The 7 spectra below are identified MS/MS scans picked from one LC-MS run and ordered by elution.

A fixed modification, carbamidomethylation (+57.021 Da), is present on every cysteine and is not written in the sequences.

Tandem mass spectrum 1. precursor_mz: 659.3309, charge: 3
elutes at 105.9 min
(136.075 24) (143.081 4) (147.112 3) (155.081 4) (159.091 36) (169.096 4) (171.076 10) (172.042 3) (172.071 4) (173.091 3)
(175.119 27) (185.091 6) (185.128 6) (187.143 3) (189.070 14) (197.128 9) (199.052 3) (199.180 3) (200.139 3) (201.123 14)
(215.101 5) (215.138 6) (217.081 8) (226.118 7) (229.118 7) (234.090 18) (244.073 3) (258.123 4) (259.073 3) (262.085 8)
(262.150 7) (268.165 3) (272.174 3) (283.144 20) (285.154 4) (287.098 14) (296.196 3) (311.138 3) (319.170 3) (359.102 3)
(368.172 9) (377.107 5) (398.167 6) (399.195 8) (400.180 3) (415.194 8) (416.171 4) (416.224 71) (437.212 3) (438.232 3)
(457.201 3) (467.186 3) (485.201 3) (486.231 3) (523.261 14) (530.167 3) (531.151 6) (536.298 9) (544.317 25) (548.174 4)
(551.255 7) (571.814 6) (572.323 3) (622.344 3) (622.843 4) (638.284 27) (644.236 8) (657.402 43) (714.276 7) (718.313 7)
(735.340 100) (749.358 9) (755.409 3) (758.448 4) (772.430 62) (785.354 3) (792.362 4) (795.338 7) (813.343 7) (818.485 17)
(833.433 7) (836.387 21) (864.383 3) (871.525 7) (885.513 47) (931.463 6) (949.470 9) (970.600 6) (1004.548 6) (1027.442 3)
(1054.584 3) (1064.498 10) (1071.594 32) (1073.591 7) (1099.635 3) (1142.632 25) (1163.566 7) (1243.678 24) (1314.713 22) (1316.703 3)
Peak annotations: y1 +R 175.119; y3 +SG 319.170; y4 +P 416.224; y5 +K 544.317; y6 +L 657.402; y7 +D 772.430; y8 +L 885.513; y9 +W 1071.594; y9²⁺ 536.298; y10 +A 1142.632; y10²⁺ 571.814; y11 +T 1243.678; y11²⁺ 622.344; y12 +A 1314.713; b2 +CT 262.085; b3 +D 377.107; b5 +GN 548.174; y4-NH3 399.195; y7-NH3 755.409; b2-H2O 244.073; b3-H2O 359.102; b5-H2O 530.167; b5-NH3 531.151; b6-NH3 644.236; a2 234.090; internal-AT-H2O 155.081; internal-GN 172.071; internal-AT 173.091; internal-PS 185.091; internal-IA 185.128; internal-LD-CO 201.123; internal-TD 217.081; internal-LD 229.118; internal-AW 258.123; internal-GNI 285.154; internal-DGN 287.098; internal-DGNI 400.180; internal-WLD 415.194; internal-AWLD 486.231; immonium W 159.091; y11²⁺ isotope 622.843
Possible peptides: {"CTDGNIATAWLDLKPSGR selected as M+1": 0.99}
Modifications: only the fixed ones
Formula: C84H135N25O28S
Calculated mass: 1973.9629 Da
Measured neutral mass: 1974.971 Da (M+1 peak)

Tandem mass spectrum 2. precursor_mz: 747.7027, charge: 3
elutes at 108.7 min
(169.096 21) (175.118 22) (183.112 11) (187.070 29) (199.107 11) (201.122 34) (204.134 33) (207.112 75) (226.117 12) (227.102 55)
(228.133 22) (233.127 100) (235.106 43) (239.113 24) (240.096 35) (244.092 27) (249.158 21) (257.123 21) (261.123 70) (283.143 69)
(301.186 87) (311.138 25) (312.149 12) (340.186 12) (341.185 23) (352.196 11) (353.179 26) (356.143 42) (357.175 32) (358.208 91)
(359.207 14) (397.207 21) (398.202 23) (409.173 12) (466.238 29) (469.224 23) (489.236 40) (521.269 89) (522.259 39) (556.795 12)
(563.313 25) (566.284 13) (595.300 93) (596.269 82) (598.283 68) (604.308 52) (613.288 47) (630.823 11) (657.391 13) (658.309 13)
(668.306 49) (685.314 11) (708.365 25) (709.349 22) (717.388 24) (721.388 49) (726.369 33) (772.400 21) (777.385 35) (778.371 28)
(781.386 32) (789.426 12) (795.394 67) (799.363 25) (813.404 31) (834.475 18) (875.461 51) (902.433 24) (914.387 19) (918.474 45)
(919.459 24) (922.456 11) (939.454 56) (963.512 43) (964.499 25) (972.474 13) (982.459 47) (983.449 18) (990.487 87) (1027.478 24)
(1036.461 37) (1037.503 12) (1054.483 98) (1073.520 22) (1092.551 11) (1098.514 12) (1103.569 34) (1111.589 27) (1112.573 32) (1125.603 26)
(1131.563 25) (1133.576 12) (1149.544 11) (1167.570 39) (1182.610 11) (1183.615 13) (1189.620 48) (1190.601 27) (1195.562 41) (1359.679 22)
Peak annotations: y2 +GK 204.134; y3 +P 301.186; y4 +G 358.208; y5 +Y 521.269; y6 +M[Oxidation] 668.306; y7 +L 781.386; y9 +GT 939.454; y10 +D 1054.483; y11 +I 1167.570; b2 +QQ 257.123; b5 +LNE 613.288; b6 +I 726.369; b7 +S 813.404; b9 +PY 1073.520; y4-NH3 341.185; y6-CH4SO 604.308; y7-CH4SO 717.388; y9-CH4SO 875.461; y10-CH4SO 990.487; y10-H2O 1036.461; y11-CH4SO 1103.569; y11-H2O 1149.544; b2-H2O 239.113; b2-NH3 240.096; b3-H2O 352.196; b3-NH3 353.179; b4-H2O 466.238; b5-NH3 596.269; b6-H2O 708.365; b6-NH3 709.349; b7-H2O 795.394; internal-LNE 357.175
Possible peptides: {"QQLNEISPYIDGTLM[Oxidation]YGPGK selected as M+1": 0.99}
Modifications: oxidation on M15
Formula: C99H154N24O33S
Calculated mass: 2239.0831 Da
Measured neutral mass: 2240.086 Da (M+1 peak)

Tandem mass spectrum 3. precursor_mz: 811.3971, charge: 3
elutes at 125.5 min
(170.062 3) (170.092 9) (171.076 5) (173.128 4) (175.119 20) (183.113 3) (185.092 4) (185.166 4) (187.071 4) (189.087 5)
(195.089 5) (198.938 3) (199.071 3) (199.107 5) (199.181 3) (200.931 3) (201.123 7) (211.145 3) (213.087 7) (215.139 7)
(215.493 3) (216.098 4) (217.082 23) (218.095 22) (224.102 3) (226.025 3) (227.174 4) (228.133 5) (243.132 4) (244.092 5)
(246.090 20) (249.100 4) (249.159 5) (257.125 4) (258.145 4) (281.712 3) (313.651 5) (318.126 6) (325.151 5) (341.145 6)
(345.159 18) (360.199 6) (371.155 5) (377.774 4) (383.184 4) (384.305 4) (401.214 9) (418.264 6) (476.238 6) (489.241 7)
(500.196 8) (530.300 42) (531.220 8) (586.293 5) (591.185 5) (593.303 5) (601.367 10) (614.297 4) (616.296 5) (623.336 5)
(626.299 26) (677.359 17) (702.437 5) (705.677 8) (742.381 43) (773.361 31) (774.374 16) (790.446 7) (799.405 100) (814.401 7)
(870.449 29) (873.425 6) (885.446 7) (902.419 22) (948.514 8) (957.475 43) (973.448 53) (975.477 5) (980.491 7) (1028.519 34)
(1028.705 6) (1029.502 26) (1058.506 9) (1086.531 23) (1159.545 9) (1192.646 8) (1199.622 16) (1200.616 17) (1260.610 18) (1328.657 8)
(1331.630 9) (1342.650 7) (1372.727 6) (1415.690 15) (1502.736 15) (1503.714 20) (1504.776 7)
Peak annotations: y1 +R 175.119; y4 +QQV 530.300; y6 +PD 742.381; y7 +G 799.405; y8 +A 870.449; y9 +S 957.475; y10 +A 1028.519; y11 +M 1159.545; y12 +T 1260.610; y13 +A 1331.630; b2 +NM 246.090; b3 +V 345.159; b5 +DA 531.220; y18-H2O²⁺ 885.446; b6-H2O 626.299; a2 218.095; internal-PD-CO 185.092; internal-DA 187.071; internal-PD 213.087; internal-TL 215.139; internal-NT 216.098; internal-QV 228.133; internal-DQ 244.092; internal-QQ 257.125; internal-PDQ 341.145
Possible peptides: {"NMVDAIGANTLATMASAGPDQQVR selected as M+1": 0.98}
Modifications: none
Formula: C99H167N31O36S2
Calculated mass: 2430.1631 Da
Measured neutral mass: 2431.169 Da (M+1 peak)

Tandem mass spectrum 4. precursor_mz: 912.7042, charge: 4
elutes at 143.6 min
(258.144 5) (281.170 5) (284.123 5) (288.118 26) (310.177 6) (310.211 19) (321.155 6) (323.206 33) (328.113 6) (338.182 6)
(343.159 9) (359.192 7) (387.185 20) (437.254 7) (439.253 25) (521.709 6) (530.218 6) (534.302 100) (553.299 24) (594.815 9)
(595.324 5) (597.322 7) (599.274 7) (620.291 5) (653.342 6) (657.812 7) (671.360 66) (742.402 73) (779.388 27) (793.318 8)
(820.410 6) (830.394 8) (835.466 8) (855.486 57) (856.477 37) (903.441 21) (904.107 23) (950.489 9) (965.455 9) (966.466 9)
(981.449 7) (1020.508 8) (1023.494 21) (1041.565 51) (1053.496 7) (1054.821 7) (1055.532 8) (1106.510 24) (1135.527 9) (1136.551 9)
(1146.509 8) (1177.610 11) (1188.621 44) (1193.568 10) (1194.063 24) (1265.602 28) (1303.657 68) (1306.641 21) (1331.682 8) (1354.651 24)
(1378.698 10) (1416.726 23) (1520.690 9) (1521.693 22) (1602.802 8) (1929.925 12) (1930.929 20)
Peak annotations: y2 +YR 338.182; y3 +V 437.254; y4 +P 534.302; y5 +H 671.360; y6 +A 742.402; y7 +L 855.486; y8 +W 1041.565; y9 +F 1188.621; y9²⁺ 594.815; y10 +D 1303.657; y11 +L 1416.726; y12 +W 1602.802; y15²⁺ +PDD 965.455; y19²⁺ 1193.568; y22²⁺ +PPK 1354.651; y22³⁺ 903.441; b3 +VTG 258.144; b4 +E 387.185; b6 +PI 597.322; b18 1929.925; y2-NH3 321.155; a4 359.192; internal-GEP 284.123; internal-TGE 288.118; internal-PIV 310.211; internal-PPK 323.206; internal-PDD 328.113; internal-VEN 343.159; internal-EPIV 439.253; internal-PIVEN 553.299; y19²⁺ isotope 1194.063; b18 isotope 1930.929
Possible peptides: {"VTGEPIVENPPKPETEPDDWLDFWLAHPVYR selected as M+1": 0.95, "VTGEPIVEN[Deamidated]PPKPETEPDDWLDFWLAHPVYR": 0.05}
Deamidation and a 13C precursor both add about 1 Da.
Modifications: none
Formula: C170H244N40O50
Calculated mass: 3645.7780 Da
Measured neutral mass: 3646.788 Da (M+1 peak)

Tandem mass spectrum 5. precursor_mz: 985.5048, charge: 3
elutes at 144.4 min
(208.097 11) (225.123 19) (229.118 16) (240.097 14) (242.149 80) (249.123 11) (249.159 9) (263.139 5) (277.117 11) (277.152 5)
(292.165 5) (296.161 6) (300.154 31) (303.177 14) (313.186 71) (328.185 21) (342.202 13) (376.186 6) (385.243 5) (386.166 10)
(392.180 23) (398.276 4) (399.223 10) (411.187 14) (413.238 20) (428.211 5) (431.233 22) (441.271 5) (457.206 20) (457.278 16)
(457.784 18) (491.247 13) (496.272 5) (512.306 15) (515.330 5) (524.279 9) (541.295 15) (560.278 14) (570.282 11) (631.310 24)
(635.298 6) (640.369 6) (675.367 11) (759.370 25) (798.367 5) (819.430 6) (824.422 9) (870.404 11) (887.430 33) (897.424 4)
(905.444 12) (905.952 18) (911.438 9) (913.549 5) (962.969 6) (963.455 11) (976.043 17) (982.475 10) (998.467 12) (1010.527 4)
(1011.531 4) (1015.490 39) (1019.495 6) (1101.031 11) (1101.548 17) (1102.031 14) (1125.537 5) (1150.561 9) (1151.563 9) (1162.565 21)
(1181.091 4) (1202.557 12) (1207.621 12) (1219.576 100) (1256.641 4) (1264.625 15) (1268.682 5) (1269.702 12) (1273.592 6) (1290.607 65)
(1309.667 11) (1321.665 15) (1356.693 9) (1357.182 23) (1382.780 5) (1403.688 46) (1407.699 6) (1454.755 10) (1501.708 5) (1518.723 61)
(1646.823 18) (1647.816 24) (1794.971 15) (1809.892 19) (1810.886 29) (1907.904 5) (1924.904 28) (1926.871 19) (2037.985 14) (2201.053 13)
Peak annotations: y3 +GAR 303.177; y4 +Q 431.233; y5 +E 560.278; y6 +A 631.310; y7 +Q 759.370; y8 +Q 887.430; y9 +Q 1015.490; y10 +F 1162.565; y11 +G 1219.576; y12 +A 1290.607; y13 +L 1403.688; y14 +D 1518.723; y15 +K 1646.823; y16 +Y 1809.892; y16²⁺ 905.444; y17 +D 1924.904; y17²⁺ 962.969; y18 +I 2037.985; y18²⁺ 1019.495; y19 +Y 2201.053; y19²⁺ 1101.031; y20²⁺ +V 1150.561; y22²⁺ +DL 1264.625; y24²⁺ +AI 1356.693; b2 +LQ 242.149; b3 +A 313.186; b5 +ID 541.295; y8-NH3 870.404; y9-NH3 998.467; y11-NH3 1202.557; y12-NH3 1273.592; y14-NH3 1501.708; y17-NH3 1907.904; b2-NH3 225.123; b3-NH3 296.161; b5-NH3 524.279; internal-ID 229.118; internal-YI-CO 249.159; internal-VY 263.139; internal-YI 277.152; internal-YK 292.165; internal-AID 300.154; internal-DLV 328.185; internal-IDL 342.202; internal-AEQG 386.166; internal-YID 392.180; internal-AIDL 413.238; internal-QAID 428.211; internal-IDLV 441.271; internal-QQAE 457.206; internal-DLVY 491.247; y16²⁺ isotope 905.952; y24²⁺ isotope 1357.182; y15 isotope 1647.816; y16 isotope 1810.886
Possible peptides: {"LQAIDLVYIDYKDLAGFQQQAEQGAR selected as M+1": 0.99}
Modifications: none
Formula: C132H205N35O42
Calculated mass: 2952.4981 Da
Measured neutral mass: 2953.493 Da (M+1 peak)

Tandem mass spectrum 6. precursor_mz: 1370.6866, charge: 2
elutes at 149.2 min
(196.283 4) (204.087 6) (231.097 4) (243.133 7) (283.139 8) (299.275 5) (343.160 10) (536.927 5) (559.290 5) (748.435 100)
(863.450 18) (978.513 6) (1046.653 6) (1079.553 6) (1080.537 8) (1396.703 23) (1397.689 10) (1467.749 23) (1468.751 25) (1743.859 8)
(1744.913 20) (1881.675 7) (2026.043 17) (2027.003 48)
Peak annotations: y6 748.435; y7 +D 863.450; y9 +TD 1079.553; y12 +GFI 1396.703; y13 +A 1467.749; y18 2026.043; b3 +VDQ 343.160; b16-H2O 1743.859; internal-LE 243.133; internal-PGQ 283.139; internal-PGQYI 559.290; y13 isotope 1468.751
Possible peptides: {"VDQLEEPGQYIAGFITDDPYLVTR selected as M+1": 0.85}
Modifications: none
Formula: C124H187N29O41
Calculated mass: 2738.3439 Da
Measured neutral mass: 2739.359 Da (M+1 peak)

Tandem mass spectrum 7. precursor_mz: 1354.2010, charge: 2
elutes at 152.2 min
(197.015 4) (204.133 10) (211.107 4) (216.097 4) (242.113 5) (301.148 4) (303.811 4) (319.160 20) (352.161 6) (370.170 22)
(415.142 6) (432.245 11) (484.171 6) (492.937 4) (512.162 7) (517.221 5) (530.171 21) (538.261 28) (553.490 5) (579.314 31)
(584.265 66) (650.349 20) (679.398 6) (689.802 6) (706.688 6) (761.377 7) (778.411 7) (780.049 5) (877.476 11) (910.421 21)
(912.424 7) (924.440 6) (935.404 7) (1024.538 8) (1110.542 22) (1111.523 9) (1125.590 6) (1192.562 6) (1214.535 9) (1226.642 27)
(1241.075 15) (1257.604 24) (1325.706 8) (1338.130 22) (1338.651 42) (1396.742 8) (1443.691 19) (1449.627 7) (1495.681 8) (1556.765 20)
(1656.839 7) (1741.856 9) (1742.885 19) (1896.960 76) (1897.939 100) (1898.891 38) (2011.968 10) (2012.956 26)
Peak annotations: y4 538.261; y8 910.421; y10 +SI 1110.542; y11 +F 1257.604; y12 +W 1443.691; y13 +L 1556.765; y15 +SV 1742.885; y17 +PG 1896.960; y18 +D 2011.968; y20-NH3²⁺ 1111.523; b6-NH3 579.314; internal-PGS 242.113; internal-PGSQ 370.170; internal-PGSQVD 584.265; y18 isotope 2012.956
Possible peptides: {"LLPGSQVDPGSVLWFSIGSIDSFER selected as M+1": 0.85}
Modifications: none
Formula: C124H188N30O38
Calculated mass: 2705.3701 Da
Measured neutral mass: 2706.387 Da (M+1 peak)

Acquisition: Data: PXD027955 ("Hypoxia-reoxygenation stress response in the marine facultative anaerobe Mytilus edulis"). Organism of origin: Mytilus edulis. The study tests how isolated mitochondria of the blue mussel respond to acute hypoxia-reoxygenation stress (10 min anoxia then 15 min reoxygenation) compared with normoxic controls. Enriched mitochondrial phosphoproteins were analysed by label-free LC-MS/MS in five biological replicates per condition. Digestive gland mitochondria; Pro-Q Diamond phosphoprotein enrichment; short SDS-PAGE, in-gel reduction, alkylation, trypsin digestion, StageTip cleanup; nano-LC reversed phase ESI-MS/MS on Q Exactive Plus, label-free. The sample: material: digestive gland mitochondria; extract: phosphoprotein enrichment; treatment: normoxic control. Enzymatic digestion was performed using trypsin.